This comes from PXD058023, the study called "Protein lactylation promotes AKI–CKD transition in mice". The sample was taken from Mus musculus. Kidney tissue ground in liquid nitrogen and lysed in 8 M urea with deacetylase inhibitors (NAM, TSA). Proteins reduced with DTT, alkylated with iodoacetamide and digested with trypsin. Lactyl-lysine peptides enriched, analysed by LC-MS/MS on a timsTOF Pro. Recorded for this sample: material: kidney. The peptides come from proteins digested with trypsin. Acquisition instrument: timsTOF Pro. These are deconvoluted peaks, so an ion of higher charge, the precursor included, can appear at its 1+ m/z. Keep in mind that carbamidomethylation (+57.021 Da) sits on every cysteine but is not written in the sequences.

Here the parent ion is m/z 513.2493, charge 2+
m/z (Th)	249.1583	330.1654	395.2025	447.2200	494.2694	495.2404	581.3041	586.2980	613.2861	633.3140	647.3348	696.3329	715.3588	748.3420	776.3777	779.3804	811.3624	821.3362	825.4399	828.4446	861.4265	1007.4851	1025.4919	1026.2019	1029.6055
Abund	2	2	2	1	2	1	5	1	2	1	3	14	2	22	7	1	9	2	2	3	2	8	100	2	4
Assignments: y3 +GYR 395.20; y4 +V 494.27; y5 +S 581.30; y6 +D 696.33; y7 +D 811.36; b2 +K[hydroxyisobutyryl]D 330.17; b5-H2O 613.29; p 1025.49
Call: K[hydroxyisobutyryl]DDSVGYR, probability 90%
Mods: hydroxyisobutyrylation on K1
Monoisotopic mass: 1024.4825 Da
Precursor mass error: +1.5 ppm
Matched intensity: 68%
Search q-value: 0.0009
Residues the ladder does not order: G6-R8